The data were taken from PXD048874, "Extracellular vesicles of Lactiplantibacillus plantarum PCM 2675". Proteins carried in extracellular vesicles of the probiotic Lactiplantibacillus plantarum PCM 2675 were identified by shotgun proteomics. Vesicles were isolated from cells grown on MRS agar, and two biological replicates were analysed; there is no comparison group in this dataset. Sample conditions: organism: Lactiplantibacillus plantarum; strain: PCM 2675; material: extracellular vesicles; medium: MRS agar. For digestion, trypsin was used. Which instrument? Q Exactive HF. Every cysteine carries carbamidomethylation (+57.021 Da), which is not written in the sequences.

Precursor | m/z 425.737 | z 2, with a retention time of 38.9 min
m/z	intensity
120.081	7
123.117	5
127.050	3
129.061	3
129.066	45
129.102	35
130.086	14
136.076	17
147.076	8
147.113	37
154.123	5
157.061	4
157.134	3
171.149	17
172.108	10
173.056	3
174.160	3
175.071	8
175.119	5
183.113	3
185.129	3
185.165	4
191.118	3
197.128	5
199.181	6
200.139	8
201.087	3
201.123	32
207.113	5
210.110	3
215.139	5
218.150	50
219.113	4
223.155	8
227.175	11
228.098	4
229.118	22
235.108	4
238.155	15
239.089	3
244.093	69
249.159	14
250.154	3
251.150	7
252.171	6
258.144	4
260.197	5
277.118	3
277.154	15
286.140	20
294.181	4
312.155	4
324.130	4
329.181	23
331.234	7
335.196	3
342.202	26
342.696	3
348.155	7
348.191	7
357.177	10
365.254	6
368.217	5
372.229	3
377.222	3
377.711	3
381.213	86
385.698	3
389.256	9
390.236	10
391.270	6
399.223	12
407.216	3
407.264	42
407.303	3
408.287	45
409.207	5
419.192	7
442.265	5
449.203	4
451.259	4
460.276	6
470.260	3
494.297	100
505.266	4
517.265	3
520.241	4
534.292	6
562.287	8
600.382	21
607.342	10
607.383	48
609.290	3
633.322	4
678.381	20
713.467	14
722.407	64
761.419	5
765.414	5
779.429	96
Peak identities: 147.113 y1, 218.150 y2, 381.213 y3, 494.297 y4, 607.383 y5, 722.407 y6, 779.429 y7, 129.066 b2, 244.093 b3, 357.177 b4, 470.260 b5, 633.322 b6, 129.102 y1-H2O, 130.086 y1-NH3, 200.139 y2-H2O, 201.123 y2-NH3, 761.419 y7-H2O, 329.181 a4, 442.265 a5, 173.056 internal GD, 199.181 internal IL-CO, 207.113 internal YA-CO, 227.175 internal IL, 229.118 internal DI, 235.108 internal YA, 249.159 internal LY-CO, 277.154 internal LY, 286.140 internal GDI, 342.202 internal DIL, 348.191 internal LYA, 390.236 internal ILY, 399.223 internal GDIL, 505.266 internal DILY, 136.076 imm Y
Candidates, best first:
1. AGDILYAK, firm, 99%
Modified residues: none
Chemical formula: C39H63N9O12
Calculated monoisotopic mass: 849.4596 Da
Bond coverage: 7 of 7